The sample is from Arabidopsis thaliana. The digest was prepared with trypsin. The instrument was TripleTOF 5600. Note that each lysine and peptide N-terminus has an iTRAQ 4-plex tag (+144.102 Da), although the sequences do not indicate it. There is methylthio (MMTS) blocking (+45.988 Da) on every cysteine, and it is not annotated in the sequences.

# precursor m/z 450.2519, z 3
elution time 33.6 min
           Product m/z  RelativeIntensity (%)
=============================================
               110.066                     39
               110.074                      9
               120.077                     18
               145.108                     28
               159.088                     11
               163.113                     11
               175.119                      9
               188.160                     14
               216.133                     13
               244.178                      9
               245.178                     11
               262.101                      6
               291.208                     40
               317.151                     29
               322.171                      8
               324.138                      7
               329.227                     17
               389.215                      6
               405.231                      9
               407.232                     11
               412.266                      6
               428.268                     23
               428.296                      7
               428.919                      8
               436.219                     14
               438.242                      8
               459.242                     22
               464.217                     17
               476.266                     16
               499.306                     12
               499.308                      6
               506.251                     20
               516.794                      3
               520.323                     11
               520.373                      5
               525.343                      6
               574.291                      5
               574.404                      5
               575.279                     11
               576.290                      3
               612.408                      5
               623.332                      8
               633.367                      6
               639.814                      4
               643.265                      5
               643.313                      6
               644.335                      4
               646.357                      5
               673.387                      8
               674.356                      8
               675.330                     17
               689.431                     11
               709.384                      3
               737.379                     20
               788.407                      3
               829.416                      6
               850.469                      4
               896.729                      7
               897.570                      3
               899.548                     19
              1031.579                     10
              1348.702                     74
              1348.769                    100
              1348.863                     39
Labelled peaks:
* 428.27 = y2
* 499.31 = y3
* 329.23 = b2
* 476.27 = b3
* 623.33 = b4
* 737.38 = b5
* 850.47 = b6
* 412.27 = b3-CH4SO
* 709.38 = a5
* 145.11 = cleaved tag
Suggested sequence: ALM[+15.9949]FNIAHK
Confidence in the match: 0.90
PTMs: oxidation on M3
Formula: C56[13C]6H101N15[15N]2O14S
Theoretical neutral mass: 1347.7577 Da
Mass error: -17.6 ppm
Explained intensity: 15%
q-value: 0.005